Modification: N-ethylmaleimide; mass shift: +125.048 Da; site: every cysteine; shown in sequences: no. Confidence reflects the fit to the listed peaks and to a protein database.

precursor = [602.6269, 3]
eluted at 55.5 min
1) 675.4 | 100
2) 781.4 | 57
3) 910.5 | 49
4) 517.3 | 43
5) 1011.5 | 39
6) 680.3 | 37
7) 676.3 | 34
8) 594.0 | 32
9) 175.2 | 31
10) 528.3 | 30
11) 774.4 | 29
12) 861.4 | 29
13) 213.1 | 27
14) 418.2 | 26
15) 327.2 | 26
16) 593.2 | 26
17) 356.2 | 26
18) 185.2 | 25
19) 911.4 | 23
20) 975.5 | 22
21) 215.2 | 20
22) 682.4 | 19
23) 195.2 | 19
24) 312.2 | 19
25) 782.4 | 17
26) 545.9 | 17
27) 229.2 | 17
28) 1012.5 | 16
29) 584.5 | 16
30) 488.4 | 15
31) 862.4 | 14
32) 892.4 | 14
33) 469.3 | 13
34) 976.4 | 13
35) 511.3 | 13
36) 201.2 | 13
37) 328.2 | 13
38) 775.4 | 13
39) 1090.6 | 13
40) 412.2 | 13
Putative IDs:
#1 (ac)-VANPSGNLTETYVQDR (good, 90%)
Calculated mass: 1804.8592 Da; Precursor error: -0.2 ppm; Cleavages seen: 11 of 15; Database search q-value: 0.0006; Protein match: Filamin-A (FLNA, P21333); Protein positions: 1297-1312; Species: Homo sapiens; Precursor neutral mass: 1804.859 Da; Order taken from the database: V1-A2, P4-S5, G6-N7, Q14-D15
Explained peaks:
mz,ion
175.2,y1
185.2,a2
195.2,b2-18
213.1,b2
327.2,b3
418.2,y3
511.3,b5
517.3,y4
680.3,y5
682.4,b7
781.4,y6
782.4,y6 13C
892.4,y7-18
910.5,y7
911.4,y7 13C
1011.5,y8
1012.5,y8 13C

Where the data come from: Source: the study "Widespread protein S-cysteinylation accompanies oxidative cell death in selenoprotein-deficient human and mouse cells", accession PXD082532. Organisms in this study: Homo sapiens and Mus musculus. Recorded for this sample: extract: in-gel tryptic digest. Protease for the digest: trypsin. Acquired on Orbitrap Fusion Lumos with HCD. Low-resolution MS/MS; allow 0.5 m/z on fragment masses.